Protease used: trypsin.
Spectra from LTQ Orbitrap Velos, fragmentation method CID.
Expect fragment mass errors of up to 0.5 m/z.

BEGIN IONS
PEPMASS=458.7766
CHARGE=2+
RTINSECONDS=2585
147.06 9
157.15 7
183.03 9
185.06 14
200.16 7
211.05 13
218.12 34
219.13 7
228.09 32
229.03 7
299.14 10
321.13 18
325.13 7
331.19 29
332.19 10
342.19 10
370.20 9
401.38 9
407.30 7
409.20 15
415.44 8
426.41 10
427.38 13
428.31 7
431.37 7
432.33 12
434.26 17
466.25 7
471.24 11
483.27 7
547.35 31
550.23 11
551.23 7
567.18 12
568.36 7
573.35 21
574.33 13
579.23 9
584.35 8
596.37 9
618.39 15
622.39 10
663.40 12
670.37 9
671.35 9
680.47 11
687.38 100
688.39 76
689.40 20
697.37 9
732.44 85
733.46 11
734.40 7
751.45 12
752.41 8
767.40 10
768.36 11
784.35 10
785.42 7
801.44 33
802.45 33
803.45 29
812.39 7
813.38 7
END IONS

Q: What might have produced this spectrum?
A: LANALISSK, probability 0.99

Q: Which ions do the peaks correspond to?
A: 147.06 -> y1 | 157.15 -> a2 | 185.06 -> b2 | 218.12 -> y4(2+) | 299.14 -> b3 | 321.13 -> y3 | 370.20 -> b4 | 434.26 -> y4 | 466.25 -> b5-17 | 483.27 -> b5 | 547.35 -> y5 | 596.37 -> b6 | 618.39 -> y6 | 732.44 -> y7 | 733.46 -> y7 M+1 | 803.45 -> y8

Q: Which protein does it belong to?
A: Protein P102 (mhp272, Q601D0, Mesomycoplasma hyopneumoniae), residues 208 to 216.

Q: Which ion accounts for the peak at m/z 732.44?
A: mz=732.44; ion=y7; description=the last 7 residues (NALISSK), charge 1+